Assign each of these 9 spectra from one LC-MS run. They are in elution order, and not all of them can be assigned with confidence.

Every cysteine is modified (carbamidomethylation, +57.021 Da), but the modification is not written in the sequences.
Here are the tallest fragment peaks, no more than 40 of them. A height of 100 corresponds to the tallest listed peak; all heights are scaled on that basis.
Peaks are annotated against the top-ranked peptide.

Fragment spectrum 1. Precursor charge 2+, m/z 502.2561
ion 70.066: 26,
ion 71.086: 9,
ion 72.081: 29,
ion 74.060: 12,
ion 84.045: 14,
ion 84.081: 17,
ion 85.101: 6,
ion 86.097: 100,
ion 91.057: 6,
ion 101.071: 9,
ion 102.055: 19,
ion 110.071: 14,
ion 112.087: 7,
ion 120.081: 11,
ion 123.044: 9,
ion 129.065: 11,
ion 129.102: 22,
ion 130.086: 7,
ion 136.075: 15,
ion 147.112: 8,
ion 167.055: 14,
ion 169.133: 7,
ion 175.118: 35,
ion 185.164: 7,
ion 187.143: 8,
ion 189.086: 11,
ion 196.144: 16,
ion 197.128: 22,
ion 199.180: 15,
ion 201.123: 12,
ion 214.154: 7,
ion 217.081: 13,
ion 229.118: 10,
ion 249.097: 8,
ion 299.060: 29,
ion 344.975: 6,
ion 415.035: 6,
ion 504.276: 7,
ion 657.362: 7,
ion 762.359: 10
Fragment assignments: 175.118: y(1) | 504.276: y(4) | 762.359: y(6) | 101.071: a(1) | 214.154: a(2) | 74.060: T immonium | 84.045: E-H2O immonium | 86.097: L/I immonium | 102.055: E immonium | 112.087: R-NH3 immonium
Possible identities: {"QIEETIDR": "55%"}

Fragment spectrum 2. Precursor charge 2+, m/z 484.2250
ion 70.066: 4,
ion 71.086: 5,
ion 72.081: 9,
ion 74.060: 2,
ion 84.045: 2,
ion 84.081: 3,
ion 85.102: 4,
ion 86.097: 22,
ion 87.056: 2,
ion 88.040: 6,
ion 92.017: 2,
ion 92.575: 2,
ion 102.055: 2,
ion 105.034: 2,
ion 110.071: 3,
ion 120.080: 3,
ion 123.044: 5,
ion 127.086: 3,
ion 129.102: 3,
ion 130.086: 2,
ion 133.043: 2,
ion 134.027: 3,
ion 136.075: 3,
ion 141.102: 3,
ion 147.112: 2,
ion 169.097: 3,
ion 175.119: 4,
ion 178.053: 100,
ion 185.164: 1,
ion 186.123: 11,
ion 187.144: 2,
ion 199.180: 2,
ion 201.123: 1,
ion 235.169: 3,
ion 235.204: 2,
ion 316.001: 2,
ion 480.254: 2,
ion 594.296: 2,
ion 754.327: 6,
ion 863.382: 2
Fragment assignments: 175.119: y(1) | 480.254: y(4) | 594.296: y(5) | 754.327: y(6) | 87.056: a(1) | 186.123: a(2) | 72.081: V immonium | 120.080: F immonium | 133.043: C(cam) immonium
Possible identities: {"NVCNFASR": "80%"}

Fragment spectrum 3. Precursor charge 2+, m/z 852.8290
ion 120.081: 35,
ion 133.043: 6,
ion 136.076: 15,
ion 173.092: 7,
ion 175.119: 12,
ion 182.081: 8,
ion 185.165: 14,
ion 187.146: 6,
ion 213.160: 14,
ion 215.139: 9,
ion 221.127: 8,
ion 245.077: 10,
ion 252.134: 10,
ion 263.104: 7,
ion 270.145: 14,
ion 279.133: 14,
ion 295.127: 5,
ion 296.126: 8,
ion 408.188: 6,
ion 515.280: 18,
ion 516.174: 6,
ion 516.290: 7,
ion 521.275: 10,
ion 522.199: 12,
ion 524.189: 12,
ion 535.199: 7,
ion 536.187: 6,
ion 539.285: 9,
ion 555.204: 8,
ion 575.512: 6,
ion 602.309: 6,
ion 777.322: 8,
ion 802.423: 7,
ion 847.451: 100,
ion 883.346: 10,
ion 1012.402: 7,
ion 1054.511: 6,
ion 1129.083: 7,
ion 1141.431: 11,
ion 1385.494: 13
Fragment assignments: 555.204: y(4) | 883.346: y(7) | 1012.402: y(8) | 1141.431: y(9) | 1385.494: y(11) | 173.092: b(2) | 245.077: y(2)-H2O | 120.081: F immonium | 136.076: Y immonium
Possible identities: {"ATFDEEEGRDEYDE": "90%"}
Molecular formula: C70H97N17O33
Calculated mass: 1703.6435 Da
Precursor error: -0.0 ppm
Peptide ends: one end was not made by the enzyme
Residues the ladder does not order: A1-T2, D4-E5, G8-D10, E11-E14

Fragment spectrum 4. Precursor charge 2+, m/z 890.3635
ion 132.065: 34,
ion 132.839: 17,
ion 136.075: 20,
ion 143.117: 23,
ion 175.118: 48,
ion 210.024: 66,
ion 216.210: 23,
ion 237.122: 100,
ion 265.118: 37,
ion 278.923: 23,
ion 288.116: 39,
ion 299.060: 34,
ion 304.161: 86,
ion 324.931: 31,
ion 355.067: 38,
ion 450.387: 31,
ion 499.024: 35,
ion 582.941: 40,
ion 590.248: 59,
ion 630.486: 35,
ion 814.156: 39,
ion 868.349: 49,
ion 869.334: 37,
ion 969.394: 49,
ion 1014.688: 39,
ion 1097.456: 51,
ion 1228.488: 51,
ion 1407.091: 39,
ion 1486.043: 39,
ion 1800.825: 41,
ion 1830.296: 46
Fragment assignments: 175.118: y(1) | 304.161: y(2) | 590.248: y(5) | 868.349: y(7) | 969.394: y(8) | 1097.456: y(9) | 1228.488: y(10) | 265.118: b(2) | 237.122: a(2) | 288.116: int. TDA | 136.075: Y immonium
Possible identities: {"TYTDAMQTYN[Deamidated]GNDER": "98%"}
Molecular formula: C72H106N20O31S
Calculated mass: 1778.7054 Da
Precursor error: +4.0 ppm
Residues the ladder does not order: T1-Y2, T3-A5, Y9-N10, G11-D13

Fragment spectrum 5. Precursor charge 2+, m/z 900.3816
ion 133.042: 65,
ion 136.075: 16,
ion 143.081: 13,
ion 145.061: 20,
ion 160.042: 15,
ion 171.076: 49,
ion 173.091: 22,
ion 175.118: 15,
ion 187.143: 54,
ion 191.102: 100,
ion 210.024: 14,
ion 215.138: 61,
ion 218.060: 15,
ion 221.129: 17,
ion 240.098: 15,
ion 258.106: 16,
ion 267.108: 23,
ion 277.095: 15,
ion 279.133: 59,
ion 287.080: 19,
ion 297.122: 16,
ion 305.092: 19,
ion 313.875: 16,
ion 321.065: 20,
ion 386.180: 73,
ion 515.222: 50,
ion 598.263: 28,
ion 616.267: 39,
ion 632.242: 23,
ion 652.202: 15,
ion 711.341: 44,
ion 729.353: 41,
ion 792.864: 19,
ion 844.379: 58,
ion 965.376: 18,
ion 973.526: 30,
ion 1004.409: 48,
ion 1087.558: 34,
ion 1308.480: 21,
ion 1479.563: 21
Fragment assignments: 191.102: y(2) | 386.180: b(3) | 515.222: b(4) | 616.267: b(5) | 729.353: b(6) | 844.379: b(7) | 1004.409: b(8) | 1308.480: b(11) | 173.091: y(2)-H2O | 598.263: b(5)-H2O | 711.341: b(6)-H2O | 221.129: a(2) | 145.061: int. GS | 187.143: int. TL-CO | 215.138: int. TL | 218.060: int. CG | 267.108: int. HE | 287.080: int. CGS-H2O | 305.092: int. CGS | 321.065: int. CC | 133.042: C(cam) immonium
Possible identities: {"TFHETLDCCGSSTLTA": "99%"}
Molecular formula: C73H114N20O29S2
Calculated mass: 1798.7502 Da
Precursor error: -0.9 ppm
Peptide ends: one end was not made by the enzyme
Residues the ladder does not order: T1-H3, C9-S11, S12-L14, T15-A16

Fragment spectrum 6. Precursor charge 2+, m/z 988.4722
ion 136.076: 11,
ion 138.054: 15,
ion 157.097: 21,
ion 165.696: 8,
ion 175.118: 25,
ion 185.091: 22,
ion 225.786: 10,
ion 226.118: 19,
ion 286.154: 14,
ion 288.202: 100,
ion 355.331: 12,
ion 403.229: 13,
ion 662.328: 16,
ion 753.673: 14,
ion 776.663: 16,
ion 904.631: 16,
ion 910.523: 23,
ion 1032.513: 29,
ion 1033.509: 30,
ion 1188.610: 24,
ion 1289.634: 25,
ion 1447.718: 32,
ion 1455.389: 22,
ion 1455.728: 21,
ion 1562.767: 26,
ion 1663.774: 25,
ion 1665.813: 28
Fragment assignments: 175.118: y(1) | 288.202: y(2) | 403.229: y(3) | 662.328: y(5) | 1032.513: y(8) | 1188.610: y(10) | 1289.634: y(11) | 1447.718: y(13) | 1663.774: y(15) | 185.091: b(2) | 157.097: a(2) | 226.118: int. PQ | 1033.509: y(8) isotope
Possible identities: {"SPQTN[Deamidated]GTTGVEQICVDIR": "90%"}
Molecular formula: C80H134N24O32S
Calculated mass: 1974.9317 Da
Precursor error: -0.9 ppm
Residues the ladder does not order: S1-P2, T4-N5, G6-T7, G9-V10, E11-I13, C14-V15

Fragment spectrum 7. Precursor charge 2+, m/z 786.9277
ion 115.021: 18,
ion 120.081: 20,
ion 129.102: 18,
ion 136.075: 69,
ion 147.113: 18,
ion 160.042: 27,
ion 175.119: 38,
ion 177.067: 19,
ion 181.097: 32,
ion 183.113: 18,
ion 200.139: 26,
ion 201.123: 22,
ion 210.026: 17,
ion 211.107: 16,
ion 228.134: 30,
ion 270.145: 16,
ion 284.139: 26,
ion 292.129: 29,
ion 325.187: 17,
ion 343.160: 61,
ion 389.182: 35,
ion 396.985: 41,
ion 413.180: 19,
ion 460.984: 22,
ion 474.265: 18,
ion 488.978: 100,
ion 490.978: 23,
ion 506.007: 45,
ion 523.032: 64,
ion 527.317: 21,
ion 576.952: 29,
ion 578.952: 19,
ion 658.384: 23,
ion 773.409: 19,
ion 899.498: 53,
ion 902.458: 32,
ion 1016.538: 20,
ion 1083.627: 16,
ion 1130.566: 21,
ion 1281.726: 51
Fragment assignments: 175.119: y(1) | 899.498: y(8) | 1083.627: y(10) | 1281.726: y(12) | 292.129: b(2) | 389.182: b(3) | 228.134: int. LGG | 270.145: int. PTA | 136.075: Y immonium
Possible identities: {"YQPTALGGLQLQQR": "65%"}

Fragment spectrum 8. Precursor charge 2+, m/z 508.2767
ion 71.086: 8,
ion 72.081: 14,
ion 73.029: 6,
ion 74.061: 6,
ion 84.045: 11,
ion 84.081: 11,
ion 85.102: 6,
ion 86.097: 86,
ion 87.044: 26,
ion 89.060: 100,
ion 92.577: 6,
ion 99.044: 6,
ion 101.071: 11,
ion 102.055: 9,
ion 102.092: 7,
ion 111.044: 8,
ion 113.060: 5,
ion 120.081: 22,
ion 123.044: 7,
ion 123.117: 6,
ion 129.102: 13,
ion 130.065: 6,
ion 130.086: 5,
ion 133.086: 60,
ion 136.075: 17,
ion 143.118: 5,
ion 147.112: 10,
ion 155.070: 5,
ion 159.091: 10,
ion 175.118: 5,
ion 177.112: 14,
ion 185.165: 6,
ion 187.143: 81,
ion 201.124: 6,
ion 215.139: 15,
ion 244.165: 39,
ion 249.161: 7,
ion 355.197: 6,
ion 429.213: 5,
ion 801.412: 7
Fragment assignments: 147.112: y(1) | 244.165: y(2) | 801.412: y(6) | 215.139: b(2) | 129.102: y(1)-H2O | 130.086: y(1)-NH3 | 355.197: y(3)-H2O | 74.061: a(1) | 187.143: a(2) | 429.213: int. LEW | 84.045: E-H2O immonium | 84.081: K-NH3 immonium | 86.097: L/I immonium | 102.055: E immonium | 159.091: W immonium
Possible identities: {"TILEWEPK": "30%"}

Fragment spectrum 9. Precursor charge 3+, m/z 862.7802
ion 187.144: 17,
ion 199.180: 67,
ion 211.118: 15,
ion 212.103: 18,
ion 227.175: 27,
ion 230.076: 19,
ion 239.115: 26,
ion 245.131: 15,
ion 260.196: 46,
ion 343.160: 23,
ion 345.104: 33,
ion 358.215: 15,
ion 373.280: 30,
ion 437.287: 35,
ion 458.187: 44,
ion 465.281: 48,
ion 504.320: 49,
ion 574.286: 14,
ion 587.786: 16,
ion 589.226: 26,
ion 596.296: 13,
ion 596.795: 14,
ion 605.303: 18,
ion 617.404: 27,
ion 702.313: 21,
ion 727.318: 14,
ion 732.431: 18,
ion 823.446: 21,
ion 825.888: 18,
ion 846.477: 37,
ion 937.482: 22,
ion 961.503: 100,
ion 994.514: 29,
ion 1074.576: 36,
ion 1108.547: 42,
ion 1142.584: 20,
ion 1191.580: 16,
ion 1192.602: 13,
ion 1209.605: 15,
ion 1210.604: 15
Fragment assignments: 227.175: b(2) | 465.281: b(4) | 823.446: b(7) | 937.482: b(8) | 994.514: b(9) | 1108.547: b(10) | 1209.605: b(11) | 605.303: b(11)²⁺ | 1191.580: b(11)-H2O | 596.296: b(11)-H2O²⁺ | 596.795: b(11)-NH3²⁺ | 199.180: a(2) | 437.287: a(4) | 343.160: int. LDN | 345.104: int. DND | 458.187: int. LDND | 1210.604: b(11) isotope
Possible identities: {"IITHPNFNGNTLDNDIM[Oxidation]LIKLSS": "90%"}
Molecular formula: C113H184N30O37S
Calculated mass: 2585.3159 Da
Precursor error: +1.1 ppm
Peptide ends: one end was not made by the enzyme
Residues the ladder does not order: T3-H4, P5-F7, L12-S23

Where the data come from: Taxonomy: Homo sapiens. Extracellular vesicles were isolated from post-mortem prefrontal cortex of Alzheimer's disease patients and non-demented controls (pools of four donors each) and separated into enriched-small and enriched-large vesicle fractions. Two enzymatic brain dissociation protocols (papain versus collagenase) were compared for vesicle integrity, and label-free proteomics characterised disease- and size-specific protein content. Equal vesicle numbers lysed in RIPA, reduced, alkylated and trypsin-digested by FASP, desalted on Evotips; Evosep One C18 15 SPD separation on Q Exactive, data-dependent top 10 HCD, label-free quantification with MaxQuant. Experimental condition: material: brain-derived extracellular vesicles (prefrontal cortex, post-mortem); clinical group: Alzheimer's disease; extract: enriched-small extracellular vesicles; brain dissociation enzyme: collagenase. Digested with trypsin. Run on Q Exactive, fragmented with HCD.